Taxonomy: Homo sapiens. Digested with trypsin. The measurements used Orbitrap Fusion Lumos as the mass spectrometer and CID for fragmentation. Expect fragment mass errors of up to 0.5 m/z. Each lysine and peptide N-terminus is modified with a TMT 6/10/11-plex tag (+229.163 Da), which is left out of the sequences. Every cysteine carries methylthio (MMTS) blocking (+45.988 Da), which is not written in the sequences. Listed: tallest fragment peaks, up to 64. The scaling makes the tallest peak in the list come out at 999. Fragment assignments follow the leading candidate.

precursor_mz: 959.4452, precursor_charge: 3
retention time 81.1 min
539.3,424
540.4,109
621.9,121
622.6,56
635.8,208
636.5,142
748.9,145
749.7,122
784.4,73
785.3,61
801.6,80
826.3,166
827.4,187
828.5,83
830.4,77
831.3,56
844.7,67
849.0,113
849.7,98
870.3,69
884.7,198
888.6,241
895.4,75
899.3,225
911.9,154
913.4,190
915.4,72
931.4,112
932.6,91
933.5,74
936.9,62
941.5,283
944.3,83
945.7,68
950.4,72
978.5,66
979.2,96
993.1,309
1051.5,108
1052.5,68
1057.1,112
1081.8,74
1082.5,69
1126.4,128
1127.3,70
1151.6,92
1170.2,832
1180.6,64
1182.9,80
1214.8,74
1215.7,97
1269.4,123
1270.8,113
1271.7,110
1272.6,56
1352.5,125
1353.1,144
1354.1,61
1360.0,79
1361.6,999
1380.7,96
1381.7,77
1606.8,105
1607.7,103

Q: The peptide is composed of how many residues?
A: 18 residues.

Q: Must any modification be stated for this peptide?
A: No, none.

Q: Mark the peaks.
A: 539.3 = y(2), 540.4 = y(2) isotope, 635.8 = b(7)++, 748.9 = b(9)++, 801.6 = y(4), 826.3 = b(5), 849.0 = b(11)++, 895.4 = b(6)-H2O, 899.3 = b(17)+++, 913.4 = b(6), 950.4 = y(5), 1051.5 = y(6), 1052.5 = y(6) isotope, 1180.6 = y(7), 1270.8 = b(7), 1271.7 = b(7) isotope, 1380.7 = y(9), 1381.7 = y(9) isotope, 1606.8 = y(11), 1607.7 = y(11) isotope

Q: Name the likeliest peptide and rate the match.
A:
1. GFNCESKPEAEETCFDKY | 99%

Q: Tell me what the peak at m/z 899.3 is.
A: The ion observed at m/z 899.3 is b(17)+++. It represents the first 17 residues (GFNCESKPEAEETCFDK), charge 3+.

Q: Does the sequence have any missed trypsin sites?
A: 1 (after K17).